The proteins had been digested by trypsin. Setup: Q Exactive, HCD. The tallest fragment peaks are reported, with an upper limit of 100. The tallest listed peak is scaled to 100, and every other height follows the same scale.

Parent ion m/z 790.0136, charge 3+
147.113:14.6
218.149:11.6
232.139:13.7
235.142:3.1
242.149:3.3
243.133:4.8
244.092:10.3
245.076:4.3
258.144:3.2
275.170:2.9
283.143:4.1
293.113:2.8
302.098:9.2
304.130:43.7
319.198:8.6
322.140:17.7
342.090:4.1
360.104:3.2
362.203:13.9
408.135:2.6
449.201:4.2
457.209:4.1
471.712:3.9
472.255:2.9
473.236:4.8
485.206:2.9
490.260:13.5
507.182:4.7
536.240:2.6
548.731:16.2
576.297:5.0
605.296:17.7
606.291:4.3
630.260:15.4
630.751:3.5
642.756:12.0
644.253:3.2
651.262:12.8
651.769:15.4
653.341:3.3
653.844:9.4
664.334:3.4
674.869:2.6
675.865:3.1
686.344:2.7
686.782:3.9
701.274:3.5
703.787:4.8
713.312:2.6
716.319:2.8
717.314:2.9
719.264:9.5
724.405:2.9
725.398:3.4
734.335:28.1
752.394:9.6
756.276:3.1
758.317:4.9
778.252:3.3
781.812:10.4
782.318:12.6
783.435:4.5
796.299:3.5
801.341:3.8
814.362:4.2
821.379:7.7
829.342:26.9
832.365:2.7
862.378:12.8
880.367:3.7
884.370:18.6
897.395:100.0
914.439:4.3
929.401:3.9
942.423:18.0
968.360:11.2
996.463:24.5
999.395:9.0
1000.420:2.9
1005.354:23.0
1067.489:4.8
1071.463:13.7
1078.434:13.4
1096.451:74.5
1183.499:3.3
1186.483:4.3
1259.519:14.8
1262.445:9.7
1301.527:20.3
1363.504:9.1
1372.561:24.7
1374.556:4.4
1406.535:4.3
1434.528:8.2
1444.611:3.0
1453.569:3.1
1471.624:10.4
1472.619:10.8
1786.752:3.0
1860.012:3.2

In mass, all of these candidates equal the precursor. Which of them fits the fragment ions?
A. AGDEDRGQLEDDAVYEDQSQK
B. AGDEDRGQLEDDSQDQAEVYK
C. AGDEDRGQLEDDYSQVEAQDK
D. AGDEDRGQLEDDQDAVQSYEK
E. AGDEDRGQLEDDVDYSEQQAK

Choose A, AGDEDRGQLEDDAVYEDQSQK. Matched b and y ions: 24 for A, 14 for B, 13 for C, 13 for D and 15 for E.

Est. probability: 0.99
What each peak is:
  897.395 y7
  734.335 y6
  829.342 b8
  1372.561 b13
  996.463 y8
  1301.527 b12
  942.423 b9
  605.296 y5
  651.769 b12^2 M+1
  147.113 y1
  362.203 y3
  1071.463 b10
  490.260 y4
  651.262 b12^2
  642.756 b12-NH3^2
  1472.619 b14 M+1
  1471.624 b14
  244.092 b3
  302.098 internal GDE
  473.236 y4-NH3
  1067.489 y9
  243.133 internal LE
  245.076 internal DE
  1186.483 b11
  449.201 y7^2
  342.090 internal DED-H2O
  471.712 b9^2
  686.782 b13^2
  801.341 a8
  880.367 y7-NH3
  701.274 b7
  242.149 internal QL
  644.253 b6
  360.104 internal DED
  258.144 y2-NH3
  275.170 y2
  717.314 y6-NH3
  472.255 y4-H2O
  293.113 internal YE
  716.319 y6-H2O
  536.240 b10^2